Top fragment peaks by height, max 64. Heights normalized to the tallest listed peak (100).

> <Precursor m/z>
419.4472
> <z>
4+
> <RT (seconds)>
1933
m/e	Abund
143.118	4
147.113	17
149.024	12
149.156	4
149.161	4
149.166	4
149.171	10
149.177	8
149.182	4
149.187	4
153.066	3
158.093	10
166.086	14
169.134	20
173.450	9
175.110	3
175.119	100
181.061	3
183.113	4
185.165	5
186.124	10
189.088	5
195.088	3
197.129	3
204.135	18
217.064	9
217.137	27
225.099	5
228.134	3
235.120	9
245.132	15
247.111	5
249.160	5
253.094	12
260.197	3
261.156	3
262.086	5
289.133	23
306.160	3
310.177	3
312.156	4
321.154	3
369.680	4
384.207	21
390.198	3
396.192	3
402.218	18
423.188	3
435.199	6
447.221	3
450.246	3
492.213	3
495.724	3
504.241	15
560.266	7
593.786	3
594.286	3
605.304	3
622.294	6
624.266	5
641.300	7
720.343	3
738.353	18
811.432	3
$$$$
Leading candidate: GAVM(ox)NPVDHPHGGGEGK
Match confidence: 99%
Formula: C69H107N23O24S; Precursor mass error: +1.0 ppm; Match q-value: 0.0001; Source protein: Large ribosomal subunit protein uL2 (rplB, Q8RIF8); Order not shown by the fragments: G1-V3, M4-N5, P6-V7, D8-H9, G14-E15
Peak identities: 147.113 y1, 186.124 y2-H2O, 204.135 y2, 228.134 b3, 321.154 y7++, 369.680 y8++, 390.198 y4, 396.192 y12+++, 447.221 y5, 495.724 y10++, 504.241 y6, 593.786 y12++, 594.286 y12++ isotope, 641.300 y7, 720.343 y8-H2O, 738.353 y8

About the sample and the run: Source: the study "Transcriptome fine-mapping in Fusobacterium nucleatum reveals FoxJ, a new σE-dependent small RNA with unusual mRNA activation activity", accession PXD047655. Sample source (organism): Fusobacterium nucleatum subsp. nucleatum ATCC 23726. The sample: strain: ATCC 23726; material: cells; genome: NZ_CP028109.1. The digestion used trypsin. Instrument: Orbitrap Fusion; fragmentation: HCD.